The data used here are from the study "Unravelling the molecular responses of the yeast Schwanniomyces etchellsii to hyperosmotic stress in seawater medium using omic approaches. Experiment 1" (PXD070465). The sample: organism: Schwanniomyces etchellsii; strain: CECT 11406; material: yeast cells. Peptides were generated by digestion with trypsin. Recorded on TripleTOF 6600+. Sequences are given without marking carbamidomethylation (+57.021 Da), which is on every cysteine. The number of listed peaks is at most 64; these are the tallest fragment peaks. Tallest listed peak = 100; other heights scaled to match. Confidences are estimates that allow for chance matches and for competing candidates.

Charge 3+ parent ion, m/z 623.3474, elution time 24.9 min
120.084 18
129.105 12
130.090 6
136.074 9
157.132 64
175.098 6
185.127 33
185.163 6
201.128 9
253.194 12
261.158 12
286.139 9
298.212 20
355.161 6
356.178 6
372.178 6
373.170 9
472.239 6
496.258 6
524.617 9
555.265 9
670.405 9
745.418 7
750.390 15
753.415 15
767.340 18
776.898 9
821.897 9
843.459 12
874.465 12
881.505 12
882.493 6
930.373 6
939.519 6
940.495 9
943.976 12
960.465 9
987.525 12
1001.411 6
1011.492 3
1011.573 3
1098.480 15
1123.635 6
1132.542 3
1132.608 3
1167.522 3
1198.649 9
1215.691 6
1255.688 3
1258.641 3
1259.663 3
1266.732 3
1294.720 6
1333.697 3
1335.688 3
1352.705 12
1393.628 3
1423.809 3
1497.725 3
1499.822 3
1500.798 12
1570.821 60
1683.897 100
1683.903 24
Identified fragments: 261.158: y2 +NK | 745.418: y6 | 874.465: y7 +E | 1352.705: y11 | 750.390: y12++ +F | 1570.821: y13 +A | 1683.903: y14 +I | 185.127: b2 +AI | 298.212: b3 +I | 881.505: b8 | 1123.635: b10 +IE | 373.170: y3-NH3 | 1198.649: y10-NH3 | 1335.688: y11-NH3 | 776.898: y13-H2O++ | 157.132: a2 | 120.084: imm. F
ID: AIIAFHDLIENKLENK (0.99)
Modified residues: none | Precursor error: +0.0 ppm | Share of listed intensity explained: 43% | Bond coverage: 8 of 15 | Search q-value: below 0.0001 | Precursor neutral mass: 1867.020 Da | Order not fixed by the main ion series: A1-I2, H6-L8, N11-E14, N15-K16